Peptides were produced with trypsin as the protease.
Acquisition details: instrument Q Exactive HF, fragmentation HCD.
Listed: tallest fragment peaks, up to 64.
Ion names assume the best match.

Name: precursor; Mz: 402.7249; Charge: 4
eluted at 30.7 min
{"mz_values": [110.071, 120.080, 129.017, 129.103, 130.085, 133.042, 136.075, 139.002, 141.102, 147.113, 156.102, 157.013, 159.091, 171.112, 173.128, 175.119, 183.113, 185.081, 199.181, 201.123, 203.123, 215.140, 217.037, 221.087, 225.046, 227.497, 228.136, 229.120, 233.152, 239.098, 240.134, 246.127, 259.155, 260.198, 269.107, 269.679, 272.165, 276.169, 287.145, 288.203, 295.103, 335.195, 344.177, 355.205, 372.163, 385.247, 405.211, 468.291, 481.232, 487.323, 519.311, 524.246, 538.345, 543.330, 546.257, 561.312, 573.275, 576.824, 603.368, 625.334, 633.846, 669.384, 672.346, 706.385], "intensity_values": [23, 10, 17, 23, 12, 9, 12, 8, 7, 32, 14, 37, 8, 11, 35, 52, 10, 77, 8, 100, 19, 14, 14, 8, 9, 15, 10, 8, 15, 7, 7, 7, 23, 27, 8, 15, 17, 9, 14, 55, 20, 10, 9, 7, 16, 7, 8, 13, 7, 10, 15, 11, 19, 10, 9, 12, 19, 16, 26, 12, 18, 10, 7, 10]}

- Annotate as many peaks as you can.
  201.123 = a2 | 147.113 = y1 | 260.198 = y2 | 110.071 = immonium H | 129.103 = y1-18 | 633.846 = y11^2 | 576.824 = y10^2 | 519.311 = y9^2 | 625.334 = y11-17^2 | 130.085 = y1-17 | 487.323 = y4 | 229.120 = b2

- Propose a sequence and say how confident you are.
  DIINDGKDHLVQIK (prob. 0.99)